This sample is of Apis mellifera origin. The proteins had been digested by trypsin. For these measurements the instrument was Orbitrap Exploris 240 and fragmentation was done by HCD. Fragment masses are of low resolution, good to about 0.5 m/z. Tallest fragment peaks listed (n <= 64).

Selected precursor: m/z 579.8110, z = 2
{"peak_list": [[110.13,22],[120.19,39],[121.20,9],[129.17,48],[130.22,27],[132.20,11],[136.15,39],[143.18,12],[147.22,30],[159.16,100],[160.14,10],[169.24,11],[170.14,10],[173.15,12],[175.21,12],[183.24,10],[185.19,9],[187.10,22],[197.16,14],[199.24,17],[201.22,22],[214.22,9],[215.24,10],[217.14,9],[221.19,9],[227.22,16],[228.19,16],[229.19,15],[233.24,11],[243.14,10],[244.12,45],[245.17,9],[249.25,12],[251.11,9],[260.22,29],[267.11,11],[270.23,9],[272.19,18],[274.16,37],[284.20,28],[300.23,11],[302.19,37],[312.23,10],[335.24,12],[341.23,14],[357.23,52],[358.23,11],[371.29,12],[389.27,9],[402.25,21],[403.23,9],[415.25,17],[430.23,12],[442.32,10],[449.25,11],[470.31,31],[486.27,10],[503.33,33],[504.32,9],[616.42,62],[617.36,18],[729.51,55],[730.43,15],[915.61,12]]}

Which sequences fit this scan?
1. GADWIINEIK (prob. 99%)

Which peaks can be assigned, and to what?
129.17 (b2 or y1-H2O) | 147.22 (y1) | 159.16 (Imm-W) | 244.12 (b3) | 260.22 (y2) | 371.29 (y3-H2O) | 389.27 (y3) | 402.25 (a4) | 430.23 (b4) | 486.27 (y4-NH3) | 503.33 (y4) | 504.32 (y4 M+1) | 616.42 (y5) | 617.36 (y5 M+1) | 729.51 (y6) | 730.43 (y6 M+1) | 915.61 (y7)

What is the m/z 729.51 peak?
m/z 729.51: y6, the last 6 residues (IINEIK), charge 1+.

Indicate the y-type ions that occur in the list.
y1, y2, y3, y4, y5, y6 and y7.